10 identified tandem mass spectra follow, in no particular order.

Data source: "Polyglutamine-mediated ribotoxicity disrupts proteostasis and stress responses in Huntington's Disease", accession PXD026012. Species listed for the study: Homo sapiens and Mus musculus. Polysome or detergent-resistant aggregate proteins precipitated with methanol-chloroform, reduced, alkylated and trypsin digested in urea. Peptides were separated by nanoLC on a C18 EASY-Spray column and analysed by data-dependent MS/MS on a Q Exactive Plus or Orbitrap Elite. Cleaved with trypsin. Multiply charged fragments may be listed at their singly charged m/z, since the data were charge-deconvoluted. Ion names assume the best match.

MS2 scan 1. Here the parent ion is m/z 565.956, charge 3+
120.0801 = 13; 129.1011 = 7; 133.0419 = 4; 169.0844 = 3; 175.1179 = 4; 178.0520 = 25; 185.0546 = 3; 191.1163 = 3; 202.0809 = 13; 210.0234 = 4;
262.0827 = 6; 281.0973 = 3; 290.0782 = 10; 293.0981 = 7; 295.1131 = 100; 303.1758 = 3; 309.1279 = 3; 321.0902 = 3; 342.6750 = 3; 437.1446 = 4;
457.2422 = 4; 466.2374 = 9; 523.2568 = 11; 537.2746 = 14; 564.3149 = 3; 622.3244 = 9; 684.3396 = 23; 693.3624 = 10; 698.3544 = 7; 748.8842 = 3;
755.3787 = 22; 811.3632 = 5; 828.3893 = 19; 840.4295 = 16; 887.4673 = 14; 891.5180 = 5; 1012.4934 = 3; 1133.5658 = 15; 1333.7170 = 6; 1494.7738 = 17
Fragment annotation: {"y1": 175.1179, "y2": 303.1758, "y3": 466.2374, "y4": 537.2746, "y5": 684.3396, "y5^2+": 342.6750, "y6": 755.3787, "y11^2+": 698.3544, "y12": 1494.7738, "b2": 202.0809, "b7": 828.3893, "b2-NH3": 185.0546, "b7-NH3": 811.3632, "imm F": 120.0801}
Putative IDs:
1. SNVQRQDIAFAYQR	high
Chemical formula: C73H114N24O23

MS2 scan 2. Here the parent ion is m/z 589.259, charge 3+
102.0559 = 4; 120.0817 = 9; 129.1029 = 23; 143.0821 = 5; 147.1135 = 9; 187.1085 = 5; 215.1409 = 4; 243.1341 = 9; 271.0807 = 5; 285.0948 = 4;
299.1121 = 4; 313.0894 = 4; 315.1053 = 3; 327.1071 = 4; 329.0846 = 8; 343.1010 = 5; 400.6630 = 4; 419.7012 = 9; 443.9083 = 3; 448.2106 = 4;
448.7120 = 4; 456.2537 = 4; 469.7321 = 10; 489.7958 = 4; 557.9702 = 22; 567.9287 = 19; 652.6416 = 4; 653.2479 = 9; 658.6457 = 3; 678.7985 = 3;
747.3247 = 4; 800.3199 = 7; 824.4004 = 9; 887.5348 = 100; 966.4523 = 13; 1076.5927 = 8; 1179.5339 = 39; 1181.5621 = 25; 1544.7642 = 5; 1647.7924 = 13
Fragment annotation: {"y5": 653.2479, "y6": 800.3199, "y6^2+": 400.6630, "y12^2+": 678.7985, "y13^2+": 747.3247, "b9^2+": 419.7012, "b10^2+": 448.2106, "b11": 966.4523, "parent-CH4SO^3+": 567.9287, "imm F": 120.0817, "b10^2+ M+1": 448.7120}
Putative IDs:
1. GGGTHRSGQGAFGNM(+15.99)C(+57.02)R	fairly high
Chemical formula: C68H108N28O24S2

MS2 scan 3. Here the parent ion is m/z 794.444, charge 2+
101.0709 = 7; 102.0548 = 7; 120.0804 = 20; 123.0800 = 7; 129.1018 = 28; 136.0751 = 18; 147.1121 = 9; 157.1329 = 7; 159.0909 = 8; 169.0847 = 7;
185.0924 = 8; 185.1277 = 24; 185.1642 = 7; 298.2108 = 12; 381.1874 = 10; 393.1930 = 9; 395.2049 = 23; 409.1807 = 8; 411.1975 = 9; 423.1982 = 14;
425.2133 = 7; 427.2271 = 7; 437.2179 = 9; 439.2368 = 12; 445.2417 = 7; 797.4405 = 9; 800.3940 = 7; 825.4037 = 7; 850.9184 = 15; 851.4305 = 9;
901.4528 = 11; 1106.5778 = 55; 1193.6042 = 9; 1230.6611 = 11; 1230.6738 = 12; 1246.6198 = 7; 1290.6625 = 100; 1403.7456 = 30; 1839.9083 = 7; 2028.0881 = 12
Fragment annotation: {"y7": 825.4037, "y10": 1106.5778, "y11": 1193.6042, "y12": 1290.6625, "y13": 1403.7456, "b2": 185.1277, "b3": 298.2108, "a2": 157.1329, "int PS": 185.0924, "imm E": 102.0548, "imm Y": 136.0751}
Putative IDs:
1. LALPSPALEYTLGSR	fairly high
Chemical formula: C72H118N18O22

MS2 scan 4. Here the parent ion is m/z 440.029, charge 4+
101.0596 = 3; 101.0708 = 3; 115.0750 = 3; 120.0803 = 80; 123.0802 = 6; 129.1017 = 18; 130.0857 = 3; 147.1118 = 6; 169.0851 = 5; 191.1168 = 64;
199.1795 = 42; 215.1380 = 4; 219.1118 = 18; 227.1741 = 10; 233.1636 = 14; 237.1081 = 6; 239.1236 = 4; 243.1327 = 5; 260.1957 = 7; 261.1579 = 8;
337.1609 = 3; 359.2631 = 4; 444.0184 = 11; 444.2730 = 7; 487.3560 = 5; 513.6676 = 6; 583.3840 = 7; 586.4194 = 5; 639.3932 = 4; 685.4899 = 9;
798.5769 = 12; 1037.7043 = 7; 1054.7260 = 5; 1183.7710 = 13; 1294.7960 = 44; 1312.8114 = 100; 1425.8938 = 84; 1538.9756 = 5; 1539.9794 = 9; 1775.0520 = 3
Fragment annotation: {"y1": 147.1118, "y2": 260.1957, "y3": 359.2631, "y4": 487.3560, "y5": 586.4194, "y6": 685.4899, "y7": 798.5769, "y9": 1054.7260, "y10": 1183.7710, "y11": 1312.8114, "y12": 1425.8938, "y13": 1538.9756, "y13^3+": 513.6676, "b2": 219.1118, "y1-H2O": 129.1017, "y1-NH3": 130.0857, "y9-NH3": 1037.7043, "y10-H2O^2+": 583.3840, "y11-H2O": 1294.7960, "a2": 191.1168, "int LI-CO": 199.1795, "int IE-CO": 215.1380, "int LI": 227.1741, "int FL-CO": 233.1636, "int IE": 243.1327, "int FL": 261.1579, "imm Q": 101.0708, "imm F": 120.0803, "y13 M+1": 1539.9794}
Putative IDs:
1. AFLIEEQKIVVKVLK	high
Chemical formula: C84H145N19O21

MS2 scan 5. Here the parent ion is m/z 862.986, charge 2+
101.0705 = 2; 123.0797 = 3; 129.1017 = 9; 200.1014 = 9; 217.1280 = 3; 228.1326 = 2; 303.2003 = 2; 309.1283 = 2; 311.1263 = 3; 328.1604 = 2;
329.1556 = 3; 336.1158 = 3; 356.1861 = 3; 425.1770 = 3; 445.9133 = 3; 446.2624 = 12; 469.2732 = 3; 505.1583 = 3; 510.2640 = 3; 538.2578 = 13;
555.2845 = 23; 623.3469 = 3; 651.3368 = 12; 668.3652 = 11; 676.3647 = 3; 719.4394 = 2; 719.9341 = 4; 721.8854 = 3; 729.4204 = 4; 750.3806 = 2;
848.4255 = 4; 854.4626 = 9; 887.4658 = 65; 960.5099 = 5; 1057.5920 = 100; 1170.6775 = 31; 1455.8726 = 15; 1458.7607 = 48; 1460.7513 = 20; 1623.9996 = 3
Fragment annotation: {"y3": 303.2003, "y12": 1057.5920, "y13": 1170.6775, "b3": 200.1014, "b4": 328.1604, "b6": 555.2845, "b7": 668.3652, "b15^2+": 676.3647, "y1-H2O": 129.1017, "b5-NH3": 425.1770, "b6-NH3": 538.2578, "b7-NH3": 651.3368, "a2": 101.0705, "parent-NH3^2+": 854.4626, "int NI": 228.1326, "int QNII": 469.2732}
Putative IDs:
1. GAAQNIIPASTGAAKAVGK	fairly high
Chemical formula: C74H129N23O24

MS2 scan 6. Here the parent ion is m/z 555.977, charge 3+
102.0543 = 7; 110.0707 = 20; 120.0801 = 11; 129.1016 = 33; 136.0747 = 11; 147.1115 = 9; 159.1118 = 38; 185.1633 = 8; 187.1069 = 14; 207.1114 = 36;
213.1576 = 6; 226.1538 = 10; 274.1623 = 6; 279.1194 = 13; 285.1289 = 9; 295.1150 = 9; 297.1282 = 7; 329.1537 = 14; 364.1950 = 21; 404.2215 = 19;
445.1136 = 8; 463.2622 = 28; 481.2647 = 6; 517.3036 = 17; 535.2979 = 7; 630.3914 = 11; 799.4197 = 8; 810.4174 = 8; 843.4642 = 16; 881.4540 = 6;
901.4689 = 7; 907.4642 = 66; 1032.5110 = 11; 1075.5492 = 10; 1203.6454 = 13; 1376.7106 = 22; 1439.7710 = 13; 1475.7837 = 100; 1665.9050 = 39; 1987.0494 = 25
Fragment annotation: {"y1": 147.1115, "y7": 810.4174, "y8": 907.4642, "y11": 1203.6454, "y13": 1439.7710, "b3": 364.1950, "b4": 463.2622, "y1-H2O": 129.1016, "y8-CH4SO": 843.4642, "parent": 1665.9050, "imm H": 110.0707, "imm F": 120.0801}
Putative IDs:
1. (+42.01)-ALHVPKAPGFAQM(+15.99)LK	high
Chemical formula: C77H124N20O19S

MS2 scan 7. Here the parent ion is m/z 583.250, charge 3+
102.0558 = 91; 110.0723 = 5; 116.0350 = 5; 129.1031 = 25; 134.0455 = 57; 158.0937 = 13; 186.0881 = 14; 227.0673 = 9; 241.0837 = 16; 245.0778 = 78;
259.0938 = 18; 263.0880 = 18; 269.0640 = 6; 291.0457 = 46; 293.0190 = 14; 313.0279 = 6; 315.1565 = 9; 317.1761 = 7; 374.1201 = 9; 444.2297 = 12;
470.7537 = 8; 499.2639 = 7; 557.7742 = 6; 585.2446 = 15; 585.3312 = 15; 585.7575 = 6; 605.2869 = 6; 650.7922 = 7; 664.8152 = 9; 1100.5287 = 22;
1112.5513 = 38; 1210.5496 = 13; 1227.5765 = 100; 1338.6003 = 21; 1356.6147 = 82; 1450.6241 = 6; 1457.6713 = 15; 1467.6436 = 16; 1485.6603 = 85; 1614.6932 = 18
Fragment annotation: {"y1": 134.0455, "y2": 263.0880, "b2": 186.0881, "b11^2+": 470.7537, "b12^2+": 499.2639, "b13": 1112.5513, "b14": 1227.5765, "b15": 1356.6147, "b16": 1485.6603, "b17": 1614.6932, "y1-H2O": 116.0350, "y2-H2O": 245.0778, "y3-H2O": 374.1201, "b14-NH3": 1210.5496, "b14-H2O^2+": 605.2869, "b15-H2O": 1338.6003, "b16-H2O": 1467.6436, "a2": 158.0937, "a16": 1457.6713, "int EE-H2O": 241.0837, "int EE": 259.0938, "imm E": 102.0558}
Putative IDs:
1. NAKKGQGGAGAGDDEEED	fairly high
Chemical formula: C67H106N22O33

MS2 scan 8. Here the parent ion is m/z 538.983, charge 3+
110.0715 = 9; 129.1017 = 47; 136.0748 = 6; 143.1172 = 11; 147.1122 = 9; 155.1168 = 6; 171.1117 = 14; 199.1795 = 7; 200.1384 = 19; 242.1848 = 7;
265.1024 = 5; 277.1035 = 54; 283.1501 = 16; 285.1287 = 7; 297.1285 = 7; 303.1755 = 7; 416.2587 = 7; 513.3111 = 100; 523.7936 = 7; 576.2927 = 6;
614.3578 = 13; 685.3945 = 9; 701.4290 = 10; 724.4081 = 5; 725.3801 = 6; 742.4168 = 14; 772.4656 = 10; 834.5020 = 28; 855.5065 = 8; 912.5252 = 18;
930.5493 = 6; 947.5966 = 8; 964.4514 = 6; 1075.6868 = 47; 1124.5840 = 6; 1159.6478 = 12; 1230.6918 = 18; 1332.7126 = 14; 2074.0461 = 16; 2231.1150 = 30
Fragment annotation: {"y3": 303.1755, "y4": 416.2587, "y5": 513.3111, "y6": 614.3578, "y7": 685.3945, "y8": 742.4168, "b2": 171.1117, "b7": 701.4290, "b8": 772.4656, "y8-H2O": 724.4081, "b9-H2O": 855.5065, "b10-H2O": 912.5252, "a2": 143.1172}
Putative IDs:
1. AVLKFAAATGATPIAGR	high
Chemical formula: C73H123N21O20

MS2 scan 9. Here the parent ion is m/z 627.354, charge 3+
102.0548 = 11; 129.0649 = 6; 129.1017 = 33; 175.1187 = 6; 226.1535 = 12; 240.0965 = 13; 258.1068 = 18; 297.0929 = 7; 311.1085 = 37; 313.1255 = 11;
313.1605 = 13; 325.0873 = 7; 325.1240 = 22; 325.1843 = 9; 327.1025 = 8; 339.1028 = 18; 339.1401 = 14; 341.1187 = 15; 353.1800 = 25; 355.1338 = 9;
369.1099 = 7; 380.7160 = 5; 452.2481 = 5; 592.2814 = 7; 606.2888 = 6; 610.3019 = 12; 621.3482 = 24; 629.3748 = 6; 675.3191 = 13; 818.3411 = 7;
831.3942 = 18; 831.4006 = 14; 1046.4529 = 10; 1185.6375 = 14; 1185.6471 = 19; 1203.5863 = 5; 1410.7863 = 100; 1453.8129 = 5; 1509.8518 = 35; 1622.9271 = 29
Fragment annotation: {"y10": 1185.6471, "y12": 1410.7863, "y13": 1509.8518, "y14": 1622.9271, "b2": 258.1068, "y1-H2O": 129.1017, "b2-H2O": 240.0965, "b3-H2O": 353.1800, "b4-H2O": 452.2481, "a1": 102.0548, "parent-H2O^3+": 621.3482, "int PK": 226.1535}
Putative IDs:
1. EQIVPKPEEEVAQKKK	fairly high
Chemical formula: C83H142N22O27

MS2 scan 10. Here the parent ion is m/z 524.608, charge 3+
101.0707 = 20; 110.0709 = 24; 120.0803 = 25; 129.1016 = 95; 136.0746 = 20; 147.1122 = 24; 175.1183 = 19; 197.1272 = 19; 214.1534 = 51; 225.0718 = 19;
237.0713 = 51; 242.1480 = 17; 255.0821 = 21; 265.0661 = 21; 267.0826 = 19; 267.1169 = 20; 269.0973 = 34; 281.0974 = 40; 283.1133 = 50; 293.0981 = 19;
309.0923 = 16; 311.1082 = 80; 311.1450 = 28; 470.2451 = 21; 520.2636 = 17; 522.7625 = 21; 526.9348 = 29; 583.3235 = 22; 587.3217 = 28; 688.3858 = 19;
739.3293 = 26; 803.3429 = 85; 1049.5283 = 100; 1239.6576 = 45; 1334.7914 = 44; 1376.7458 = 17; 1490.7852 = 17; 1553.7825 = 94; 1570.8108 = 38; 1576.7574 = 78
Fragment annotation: {"y1": 175.1183, "y4": 470.2451, "y5": 583.3235, "y11": 1239.6576, "a1": 101.0707, "imm H": 110.0709, "imm F": 120.0803}
Putative IDs:
1. QGFPM(+15.99)KQGVLTHGR	fairly high
Chemical formula: C68H110N22O19S